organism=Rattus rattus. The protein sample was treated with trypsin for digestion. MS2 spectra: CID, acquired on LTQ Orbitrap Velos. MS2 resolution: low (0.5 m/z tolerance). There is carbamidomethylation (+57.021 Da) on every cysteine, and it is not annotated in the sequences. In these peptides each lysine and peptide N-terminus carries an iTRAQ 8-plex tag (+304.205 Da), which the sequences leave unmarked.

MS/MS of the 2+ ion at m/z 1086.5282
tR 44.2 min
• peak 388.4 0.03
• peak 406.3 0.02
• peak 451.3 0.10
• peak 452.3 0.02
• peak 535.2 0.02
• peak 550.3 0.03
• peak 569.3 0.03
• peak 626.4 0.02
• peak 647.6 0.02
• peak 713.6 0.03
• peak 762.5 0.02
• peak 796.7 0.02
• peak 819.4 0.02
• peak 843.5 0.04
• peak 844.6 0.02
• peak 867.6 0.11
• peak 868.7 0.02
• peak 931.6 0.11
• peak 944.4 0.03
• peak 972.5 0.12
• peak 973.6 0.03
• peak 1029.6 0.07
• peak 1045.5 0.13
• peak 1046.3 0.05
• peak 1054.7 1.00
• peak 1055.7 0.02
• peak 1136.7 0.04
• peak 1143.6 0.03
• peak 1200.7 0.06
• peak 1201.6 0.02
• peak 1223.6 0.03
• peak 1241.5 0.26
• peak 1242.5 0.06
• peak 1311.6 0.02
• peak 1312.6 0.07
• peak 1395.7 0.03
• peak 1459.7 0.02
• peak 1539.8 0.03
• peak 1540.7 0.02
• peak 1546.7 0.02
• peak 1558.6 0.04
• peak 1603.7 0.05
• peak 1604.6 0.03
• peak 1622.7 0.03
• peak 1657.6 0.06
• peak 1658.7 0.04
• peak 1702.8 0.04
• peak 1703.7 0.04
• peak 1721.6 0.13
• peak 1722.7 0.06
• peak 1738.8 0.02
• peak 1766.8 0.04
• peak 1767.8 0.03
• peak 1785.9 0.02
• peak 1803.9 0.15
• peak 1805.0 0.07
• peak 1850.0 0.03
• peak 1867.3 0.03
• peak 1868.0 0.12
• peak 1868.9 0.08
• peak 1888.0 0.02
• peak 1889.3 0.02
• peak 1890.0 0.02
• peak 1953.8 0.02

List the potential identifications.
TYGGCEGPDAM(ox)YVK
Probability: 0.99
Runners-up: none

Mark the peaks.
1241.5	b9
1721.6	b13
972.5	b6
931.6	y5
451.3	y1
1200.7	y8
1242.5	b9 13C
1722.7	b13 13C
1603.7	y12
1703.7	b13-H2O
1766.8	y13
713.6	y3
1622.7	b12
1143.6	y7
944.4	a6
550.3	y2
1223.6	b9-H2O
973.6	b6 13C
1767.8	y13 13C
569.3	b2
1459.7	b11
406.3	b1
626.4	b3
1546.7	y11
1311.6	y9-H2O
452.3	y1 13C
1201.6	y8 13C